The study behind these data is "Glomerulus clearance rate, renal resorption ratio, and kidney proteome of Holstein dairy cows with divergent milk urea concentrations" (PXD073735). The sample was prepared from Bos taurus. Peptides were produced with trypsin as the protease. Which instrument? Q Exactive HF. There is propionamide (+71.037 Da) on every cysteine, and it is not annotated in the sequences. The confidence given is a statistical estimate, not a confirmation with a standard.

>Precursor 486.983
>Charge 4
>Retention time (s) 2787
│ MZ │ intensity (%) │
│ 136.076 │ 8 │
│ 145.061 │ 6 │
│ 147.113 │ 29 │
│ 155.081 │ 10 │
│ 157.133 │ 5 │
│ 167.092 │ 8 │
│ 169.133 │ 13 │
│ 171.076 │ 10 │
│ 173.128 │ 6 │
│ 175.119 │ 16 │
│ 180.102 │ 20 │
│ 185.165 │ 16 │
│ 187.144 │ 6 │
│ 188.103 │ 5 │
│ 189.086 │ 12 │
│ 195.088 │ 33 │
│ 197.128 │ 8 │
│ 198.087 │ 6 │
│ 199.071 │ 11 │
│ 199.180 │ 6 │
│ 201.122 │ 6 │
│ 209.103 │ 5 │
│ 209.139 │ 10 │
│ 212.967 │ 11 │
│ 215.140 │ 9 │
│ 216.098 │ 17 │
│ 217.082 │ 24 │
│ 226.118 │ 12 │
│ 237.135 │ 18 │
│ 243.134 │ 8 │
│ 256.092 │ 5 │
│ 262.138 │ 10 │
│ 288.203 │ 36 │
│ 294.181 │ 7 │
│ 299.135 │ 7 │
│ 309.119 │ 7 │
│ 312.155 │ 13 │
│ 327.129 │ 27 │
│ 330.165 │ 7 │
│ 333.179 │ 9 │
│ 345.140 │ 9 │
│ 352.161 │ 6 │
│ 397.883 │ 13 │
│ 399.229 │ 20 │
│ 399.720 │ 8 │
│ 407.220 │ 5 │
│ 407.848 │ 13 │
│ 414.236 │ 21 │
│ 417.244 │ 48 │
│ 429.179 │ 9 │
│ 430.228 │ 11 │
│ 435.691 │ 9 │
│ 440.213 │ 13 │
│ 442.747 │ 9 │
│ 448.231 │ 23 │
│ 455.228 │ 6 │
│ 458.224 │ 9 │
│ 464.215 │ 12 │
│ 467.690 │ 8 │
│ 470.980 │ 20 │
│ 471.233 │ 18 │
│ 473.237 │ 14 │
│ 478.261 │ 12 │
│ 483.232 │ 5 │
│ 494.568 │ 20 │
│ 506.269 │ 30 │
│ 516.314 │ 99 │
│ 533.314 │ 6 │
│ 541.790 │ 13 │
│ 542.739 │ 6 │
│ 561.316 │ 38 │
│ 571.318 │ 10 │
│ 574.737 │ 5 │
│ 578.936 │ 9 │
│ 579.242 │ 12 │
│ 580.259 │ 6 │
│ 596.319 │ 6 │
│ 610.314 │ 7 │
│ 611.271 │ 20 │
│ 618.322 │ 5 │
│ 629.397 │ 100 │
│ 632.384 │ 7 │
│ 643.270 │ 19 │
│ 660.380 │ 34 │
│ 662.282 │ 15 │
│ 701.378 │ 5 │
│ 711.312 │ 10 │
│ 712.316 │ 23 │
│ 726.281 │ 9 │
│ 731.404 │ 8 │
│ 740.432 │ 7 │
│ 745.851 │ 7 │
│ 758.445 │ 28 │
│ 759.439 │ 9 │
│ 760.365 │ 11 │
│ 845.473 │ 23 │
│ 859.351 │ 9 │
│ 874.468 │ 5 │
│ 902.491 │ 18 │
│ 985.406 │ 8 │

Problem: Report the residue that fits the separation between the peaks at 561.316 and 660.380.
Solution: Here the gap is 99.064, a match for valine (V) with its residue mass of 99.068.

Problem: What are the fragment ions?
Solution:
b6: 561.32
b7: 660.38
b2: 195.09
b10++: 506.27
y1: 147.11
b5: 448.23
prec-CH4SO++++: 470.98
b14+++: 494.57
y11-CH4SO++: 611.27
b8++: 399.23
y11++: 643.27
prec-CH4SO++++ isotope: 471.23
y6-CH4SO: 662.28
b11++: 541.79
y4: 464.22
y5: 579.24
b5-H2O: 430.23
y2: 262.14
y6: 726.28
y11+++: 429.18
y3: 333.18
y8-CH4SO++: 435.69
y8++: 467.69
y9-CH4SO: 985.41
y3++: 167.09
b12++: 610.31
a7: 632.38
y10-CH4SO++: 542.74
internal-HVD: 352.16
b12+++: 407.22
y10++: 574.74

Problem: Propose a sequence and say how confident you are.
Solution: HGPVGLVHVDAHM(+15.99)DMADK, probability 98%
Likely co-fragmented peptide: AGSELVELR, charge 2, m/z 487.27; its peaks: y1 175.12, b3 216.10, y2 288.20, b4 345.14, y3 417.24, b5 458.22, y4 516.31, y5 629.40, y6 758.45, y7 845.47, y8 902.49